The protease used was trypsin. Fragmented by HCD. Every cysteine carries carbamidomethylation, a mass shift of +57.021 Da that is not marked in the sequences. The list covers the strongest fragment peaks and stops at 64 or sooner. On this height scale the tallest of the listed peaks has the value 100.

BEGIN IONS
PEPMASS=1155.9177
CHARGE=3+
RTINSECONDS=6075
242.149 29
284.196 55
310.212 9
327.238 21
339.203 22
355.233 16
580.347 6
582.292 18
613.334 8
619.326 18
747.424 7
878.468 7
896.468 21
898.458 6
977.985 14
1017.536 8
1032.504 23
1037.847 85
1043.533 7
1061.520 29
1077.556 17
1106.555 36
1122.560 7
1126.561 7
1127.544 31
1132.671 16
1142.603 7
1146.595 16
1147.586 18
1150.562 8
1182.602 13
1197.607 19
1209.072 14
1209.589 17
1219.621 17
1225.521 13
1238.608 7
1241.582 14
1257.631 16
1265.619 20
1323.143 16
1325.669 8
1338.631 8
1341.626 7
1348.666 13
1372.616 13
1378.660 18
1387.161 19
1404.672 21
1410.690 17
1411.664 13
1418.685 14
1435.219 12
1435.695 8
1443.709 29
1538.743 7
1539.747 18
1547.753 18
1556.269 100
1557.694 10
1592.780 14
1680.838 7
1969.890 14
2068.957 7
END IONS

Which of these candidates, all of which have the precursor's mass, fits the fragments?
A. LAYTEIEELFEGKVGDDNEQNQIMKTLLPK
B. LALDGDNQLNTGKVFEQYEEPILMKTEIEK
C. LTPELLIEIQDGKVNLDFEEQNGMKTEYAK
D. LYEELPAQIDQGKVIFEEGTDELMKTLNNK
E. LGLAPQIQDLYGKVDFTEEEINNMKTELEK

(E)
Matches among the b and y ions: 2 for A, 3 for B, 0 for C, 2 for D and 18 for E.

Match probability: 99%
Fragment matches: [(242.149, "internal QI"), (284.196, "b3"), (327.238, "a4"), (339.203, "internal PQI"), (355.233, "b4"), (580.347, "b6"), (619.326, "y5"), (747.424, "y6"), (878.468, "y7"), (1061.520, "y27+++"), (1106.555, "y9"), (1127.544, "y19++"), (1209.072, "y20++"), (1219.621, "y10"), (1265.619, "y21++"), (1323.143, "y22++"), (1348.666, "y11"), (1378.660, "y23-NH3++"), (1387.161, "y23++"), (1435.219, "y24-NH3++"), (1443.709, "y24++"), (1547.753, "y26-NH3++"), (1556.269, "y26++"), (1969.890, "y16"), (2068.957, "y17")]